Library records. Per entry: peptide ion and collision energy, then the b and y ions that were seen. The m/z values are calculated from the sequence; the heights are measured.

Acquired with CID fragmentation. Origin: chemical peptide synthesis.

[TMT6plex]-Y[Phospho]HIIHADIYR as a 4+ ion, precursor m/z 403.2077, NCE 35
175.119 ... 4% "y1"
226.137 ... 1% "y3++"
305.633 ... 20% "b2++"
319.169 ... 4% "y5++"
325.167 ... 21% "b5+++"
334.191 ... 1% "y8+++"
338.182 ... 27% "y2"
348.846 ... 5% "b6+++"
362.175 ... 3% "b3++"
379.877 ... 3% "y9+++"
387.188 ... 2% "b7+++"
387.698 ... 100% "y6++"
418.717 ... 3% "b4++"
444.240 ... 7% "y7++"
451.266 ... 37% "y3"
473.200 ... 20% "b1"
487.247 ... 65% "b5++"
500.782 ... 9% "y8++"
522.765 ... 4% "b6++"
566.293 ... 24% "y4"
580.279 ... 19% "b7++"
610.259 ... 7% "b2"
636.821 ... 2% "b8++"
637.330 ... 10% "y5"
723.343 ... 3% "b3"
836.427 ... 12% "b4"

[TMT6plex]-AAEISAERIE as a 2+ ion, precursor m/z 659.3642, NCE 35
261.145 ... 2% "y2"
301.207 ... 9% "b1"
372.244 ... 8% "b2"
417.246 ... 17% "y3"
501.287 ... 31% "b3"
529.296 ... 100% "b8++"
546.288 ... 2% "y4"
585.838 ... 30% "b9++"
614.371 ... 16% "b4"
617.325 ... 3% "y5"
701.403 ... 10% "b5"
704.357 ... 11% "y6"
772.440 ... 11% "b6"
817.441 ... 20% "y7"
901.483 ... 21% "b7"
946.484 ... 7% "y8"
1017.521 ... 14% "y9"

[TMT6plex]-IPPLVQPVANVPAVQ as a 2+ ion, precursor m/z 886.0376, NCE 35
343.254 ... 15% "b1"
414.235 ... 48% "y4"
513.303 ... 3% "y5"
627.346 ... 3% "y6"
650.444 ... 2% "b4"
698.383 ... 4% "y7"
749.512 ... 10% "b5"
894.504 ... 3% "y9"
1022.563 ... 6% "y10"
1073.692 ... 8% "b8"
1144.729 ... 9% "b9"
1258.772 ... 4% "b10"
1357.840 ... 100% "b11"
1428.821 ... 23% "y14"
1525.930 ... 2% "b13"

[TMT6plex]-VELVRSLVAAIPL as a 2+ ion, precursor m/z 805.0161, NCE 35
229.155 ... 2% "y2"
329.239 ... 2% "b1"
458.281 ... 1% "b2"
563.363 ... 2% "b8++"
598.882 ... 4% "b9++"
634.400 ... 48% "b10++"
690.942 ... 100% "b11++"
739.469 ... 8% "b12++"
783.497 ... 3% "y8"
1125.719 ... 1% "b8"
1151.751 ... 1% "y11"
1267.794 ... 6% "b10"
1280.794 ... 1% "y12"
1380.878 ... 20% "b11"

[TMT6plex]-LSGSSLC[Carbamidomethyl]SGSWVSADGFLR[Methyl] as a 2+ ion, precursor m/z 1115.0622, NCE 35
343.254 ... 9% "b1"
430.286 ... 7% "b2"
487.308 ... 6% "b3"
506.309 ... 94% "y4"
532.780 ... 2% "y9++"
574.340 ... 8% "b4"
576.296 ... 2% "y10++"
621.336 ... 23% "y5"
661.372 ... 17% "b5"
692.373 ... 7% "y6"
728.338 ... 1% "y13++"
774.456 ... 22% "b6"
779.405 ... 28% "y7"
784.880 ... 4% "y14++"
828.396 ... 1% "y15++"
871.912 ... 2% "y16++"
878.473 ... 16% "y8"
900.423 ... 7% "y17++"
934.487 ... 26% "b7"
943.939 ... 7% "y18++"
1021.519 ... 11% "b8"
1064.552 ... 44% "y9"
1078.540 ... 19% "b9"
1151.584 ... 6% "y10"
1165.572 ... 20% "b10"
1208.606 ... 17% "y11"
1295.638 ... 24% "y12"
1351.651 ... 22% "b11"
1450.720 ... 44% "b12"
1455.669 ... 25% "y13"
1537.752 ... 12% "b13"
1568.753 ... 9% "y14"
1608.789 ... 18% "b14"
1655.785 ... 8% "y15"
1723.816 ... 100% "b15"
1742.817 ... 6% "y16"
1780.837 ... 2% "b16"
1799.838 ... 11% "y17"
1886.870 ... 18% "y18"
1927.906 ... 6% "b17"

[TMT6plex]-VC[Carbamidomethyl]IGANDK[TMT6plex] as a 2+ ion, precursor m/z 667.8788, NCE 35
329.239 ... 22% "b1"
376.276 ... 94% "y1"
423.748 ... 1% "y6++"
489.269 ... 33% "b2"
491.303 ... 8% "y2"
503.763 ... 4% "y7++"
602.353 ... 27% "b3"
605.346 ... 14% "y3"
676.383 ... 6% "y4"
730.412 ... 10% "b5"
733.404 ... 54% "y5"
844.455 ... 8% "b6"
846.488 ... 21% "y6"
959.482 ... 100% "b7"
1006.519 ... 49% "y7"

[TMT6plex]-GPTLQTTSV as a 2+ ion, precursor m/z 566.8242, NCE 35
205.118 ... 32% "y2"
306.166 ... 12% "y3"
407.214 ... 24% "y4"
485.292 ... 16% "b3"
535.272 ... 100% "y5"
598.376 ... 24% "b4"
648.356 ... 4% "y6"
726.435 ... 44% "b5"
827.482 ... 32% "b6"
928.530 ... 80% "b7"

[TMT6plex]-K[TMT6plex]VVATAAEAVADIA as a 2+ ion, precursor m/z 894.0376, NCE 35
550.366 ... 2% "b7++"
614.887 ... 6% "b8++"
650.405 ... 27% "b9++"
686.497 ... 2% "b2"
699.940 ... 24% "b10++"
735.458 ... 11% "b11++"
785.565 ... 2% "b3"
792.972 ... 100% "b12++"
830.425 ... 1% "y9"
849.514 ... 26% "b13++"
856.602 ... 2% "b4"
1099.724 ... 1% "b7"
1228.767 ... 2% "b8"
1299.804 ... 1% "b9"